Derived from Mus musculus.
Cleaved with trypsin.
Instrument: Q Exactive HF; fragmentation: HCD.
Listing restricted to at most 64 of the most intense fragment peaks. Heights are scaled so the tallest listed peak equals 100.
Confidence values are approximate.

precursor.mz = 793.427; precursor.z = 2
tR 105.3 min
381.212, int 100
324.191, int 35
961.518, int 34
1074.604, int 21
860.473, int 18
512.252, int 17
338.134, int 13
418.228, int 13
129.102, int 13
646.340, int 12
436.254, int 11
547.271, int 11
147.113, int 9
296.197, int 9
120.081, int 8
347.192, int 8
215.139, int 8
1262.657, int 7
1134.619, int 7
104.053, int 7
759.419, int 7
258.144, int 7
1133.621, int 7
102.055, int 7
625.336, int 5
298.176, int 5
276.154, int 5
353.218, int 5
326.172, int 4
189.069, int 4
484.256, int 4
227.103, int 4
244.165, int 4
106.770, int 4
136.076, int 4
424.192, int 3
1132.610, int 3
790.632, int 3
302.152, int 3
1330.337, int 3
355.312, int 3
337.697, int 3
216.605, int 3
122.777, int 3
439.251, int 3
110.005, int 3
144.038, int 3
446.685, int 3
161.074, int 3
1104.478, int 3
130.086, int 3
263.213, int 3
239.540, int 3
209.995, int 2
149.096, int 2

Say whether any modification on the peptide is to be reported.
Reportable modification: yes; cyclisation to pyroglutamate on the N-terminus.

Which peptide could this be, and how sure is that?
[Gln->pyro-Glu]-QVIGMLTTLVEAAEK (high)

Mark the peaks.
147.113 → y1
276.154 → y2
347.192 → y3
418.228 → y4
547.271 → y5
646.340 → y6
759.419 → y7
860.473 → y8
961.518 → y9
1074.604 → y10
1262.657 → y12
324.191 → b3
381.212 → b4
512.252 → b5
625.336 → b6
129.102 → y1-H2O
130.086 → y1-NH3
258.144 → y2-H2O
296.197 → a3
353.218 → a4
484.256 → a5
161.074 → internal-GM-CO
189.069 → internal-GM
215.139 → internal-LT
302.152 → internal-IGM
102.055 → E immonium
104.053 → M immonium

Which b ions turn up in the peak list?
b3, b4, b5 and b6.

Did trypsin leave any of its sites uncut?
No, none.